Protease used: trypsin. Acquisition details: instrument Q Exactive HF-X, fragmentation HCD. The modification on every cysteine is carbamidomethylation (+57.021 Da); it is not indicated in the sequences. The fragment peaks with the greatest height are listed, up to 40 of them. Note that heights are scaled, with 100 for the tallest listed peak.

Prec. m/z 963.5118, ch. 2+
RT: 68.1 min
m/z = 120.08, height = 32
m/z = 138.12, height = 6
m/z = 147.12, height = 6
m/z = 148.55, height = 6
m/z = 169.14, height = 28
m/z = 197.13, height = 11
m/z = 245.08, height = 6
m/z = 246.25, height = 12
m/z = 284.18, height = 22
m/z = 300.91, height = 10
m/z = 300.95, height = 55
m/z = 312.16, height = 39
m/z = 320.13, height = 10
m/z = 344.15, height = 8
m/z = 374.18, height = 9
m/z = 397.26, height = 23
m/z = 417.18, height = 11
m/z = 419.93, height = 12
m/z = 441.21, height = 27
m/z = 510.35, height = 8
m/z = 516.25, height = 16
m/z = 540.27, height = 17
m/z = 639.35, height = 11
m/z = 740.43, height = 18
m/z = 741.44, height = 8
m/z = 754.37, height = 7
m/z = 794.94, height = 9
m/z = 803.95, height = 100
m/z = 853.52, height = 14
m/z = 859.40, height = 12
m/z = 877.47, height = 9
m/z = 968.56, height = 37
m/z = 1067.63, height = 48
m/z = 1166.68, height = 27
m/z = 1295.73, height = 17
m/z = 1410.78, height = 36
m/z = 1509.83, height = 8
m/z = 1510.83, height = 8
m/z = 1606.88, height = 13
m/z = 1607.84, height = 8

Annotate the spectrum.
120.08	imm F
147.12	y(1)+
169.14	internal-PV-CO
197.13	internal-PV
245.08	internal-DE
284.18	y(2)+
312.16	internal-PVD
320.13	b(3)+
344.15	internal-VDE
397.26	y(3)+
417.18	b(4)+
441.21	internal-PVDE
510.35	y(4)+
516.25	b(5)+
540.27	internal-PVDEV
639.35	y(11)-H2O++
740.43	y(6)+
794.94	y(14)-H2O++
803.95	y(14)++
853.52	y(7)+
859.40	b(8)+
877.47	y(15)++
968.56	y(8)+
1067.63	y(9)+
1166.68	y(10)+
1295.73	y(11)+
1410.78	y(12)+
1509.83	y(13)+
1510.83	y(13)+ isotope
1606.88	y(14)+

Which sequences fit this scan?
N(+0.98)GFPVDEVVDLTEILHK
Estimated probability: 98%